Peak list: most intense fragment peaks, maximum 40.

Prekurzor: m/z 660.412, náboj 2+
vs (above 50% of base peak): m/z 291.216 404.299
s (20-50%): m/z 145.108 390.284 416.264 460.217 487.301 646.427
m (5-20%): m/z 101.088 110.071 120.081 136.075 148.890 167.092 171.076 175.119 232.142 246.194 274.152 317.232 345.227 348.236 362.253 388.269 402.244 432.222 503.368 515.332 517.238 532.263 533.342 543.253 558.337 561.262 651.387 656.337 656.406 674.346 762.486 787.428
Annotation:
291.216  y1 +K(itraq4)
390.284  y2 +V
503.368  y3 +L
762.486  y6 +TSA
232.142  b1 +(itraq4)-S
345.227  b2 +I
416.264  b3 +A
487.301  b4 +A
558.337  b5 +A
317.232  a2
388.269  a3
145.108  intact tag
Putative IDs:
1. (itraq4)-SIAAATSALVK(itraq4) (0.99)
Formula: C53[13C]6H106N14[15N]2O17; Calculated mass: 1318.8064 Da; Precursor neutral mass: 1318.809 Da; Order not fixed by the main ion series: T6-A8

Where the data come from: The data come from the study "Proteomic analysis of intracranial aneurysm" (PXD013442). The biological material was derived from Homo sapiens. Proteins were digested with trypsin. The peptide ions were fragmented by HCD; the mass spectrometer was LTQ Orbitrap.